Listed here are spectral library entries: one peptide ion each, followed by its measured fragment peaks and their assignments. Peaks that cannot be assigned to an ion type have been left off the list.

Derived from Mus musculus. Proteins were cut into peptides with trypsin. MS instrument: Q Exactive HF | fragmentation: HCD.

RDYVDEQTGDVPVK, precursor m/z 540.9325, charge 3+
MZ=101.071|INT=33 (Imm-Q)
MZ=102.055|INT=53 (Imm-E)
MZ=129.103|INT=77 (y1-H2O)
MZ=130.087|INT=41 (y1-NH3)
MZ=136.076|INT=16 (Imm-Y)
MZ=147.113|INT=73 (y1)
MZ=246.181|INT=6 (y2)
MZ=272.136|INT=8 (b2)
MZ=274.103|INT=6 (int TGD)
MZ=343.234|INT=74 (y3)
MZ=413.230|INT=6 (y8-H2O^2)
MZ=435.199|INT=44 (b3)
MZ=442.304|INT=26 (y4)
MZ=506.274|INT=19 (a4)
MZ=534.268|INT=52 (b4)
MZ=557.330|INT=7 (y5)
MZ=581.244|INT=8 (b10-H2O^2)
MZ=614.351|INT=41 (y6)
MZ=649.293|INT=100 (b5)
MZ=715.400|INT=42 (y7)
MZ=750.341|INT=10 (a6)
MZ=778.335|INT=43 (b6)
MZ=826.433|INT=10 (y8-NH3)
Posterior probability: 99%